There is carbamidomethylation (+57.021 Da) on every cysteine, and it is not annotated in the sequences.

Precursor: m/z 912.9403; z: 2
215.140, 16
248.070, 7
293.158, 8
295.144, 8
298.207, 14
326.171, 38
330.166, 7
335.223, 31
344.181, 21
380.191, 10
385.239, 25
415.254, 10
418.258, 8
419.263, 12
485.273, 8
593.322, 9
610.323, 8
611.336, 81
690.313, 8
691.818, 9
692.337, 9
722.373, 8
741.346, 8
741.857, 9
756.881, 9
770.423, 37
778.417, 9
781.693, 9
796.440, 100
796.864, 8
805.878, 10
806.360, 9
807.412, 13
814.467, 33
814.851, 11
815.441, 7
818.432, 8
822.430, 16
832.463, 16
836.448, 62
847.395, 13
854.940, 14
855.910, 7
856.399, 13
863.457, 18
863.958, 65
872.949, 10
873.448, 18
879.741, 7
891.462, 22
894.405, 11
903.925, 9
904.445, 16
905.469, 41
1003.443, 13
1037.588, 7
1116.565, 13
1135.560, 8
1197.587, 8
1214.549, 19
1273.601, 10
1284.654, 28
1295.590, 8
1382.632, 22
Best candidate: ITEVSCK(+4.03)S(+79.97)PQPESFK(+4.03)
Confidence: very high
Molecular formula: C75H114[2H]8N19O29PS | Theoretical neutral mass: 1823.8616 Da | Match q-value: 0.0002 | Measured neutral mass: 1823.866 Da
Labelled peaks: 215.140 -> b2, 248.070 -> int. SC, 293.158 -> int. CK(+4.03), 298.207 -> y2, 326.171 -> b3-18, 330.166 -> int. TEV, 344.181 -> b3, 380.191 -> int. SCK(+4.03), 385.239 -> y3, 593.322 -> y5-18, 611.336 -> y5, 690.313 -> b6, 691.818 -> y11^2, 722.373 -> y6-17, 741.346 -> y12^2, 756.881 -> y13-98^2, 796.864 -> y13-18^2, 805.878 -> y13^2, 807.412 -> y14-98^2, 818.432 -> y7-18, 822.430 -> b7, 836.448 -> y7, 847.395 -> y14-18^2, 856.399 -> y14^2, 863.958 -> parent-98^2, 891.462 -> b8-98, 903.925 -> parent-18^2, 905.469 -> y8-98, 1003.443 -> y8, 1037.588 -> y9-98, 1116.565 -> b10-98, 1135.560 -> y9, 1214.549 -> b10, 1284.654 -> y11-98, 1295.590 -> y10, 1382.632 -> y11

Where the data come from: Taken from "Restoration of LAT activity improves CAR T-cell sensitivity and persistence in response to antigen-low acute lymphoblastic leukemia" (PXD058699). Organism: Homo sapiens. The sample: strain: Jurkat (CD22BBz CAR clone) co-incubated with NALM6; material: cells; time: 15 min co-incubation; extract: phosphopeptides (TiO2 and Fe-NTA enrichment); fraction: high pH fraction 6. Enzyme used for proteolysis: trypsin. Acquisition details: instrument Q Exactive HF-X, fragmentation HCD.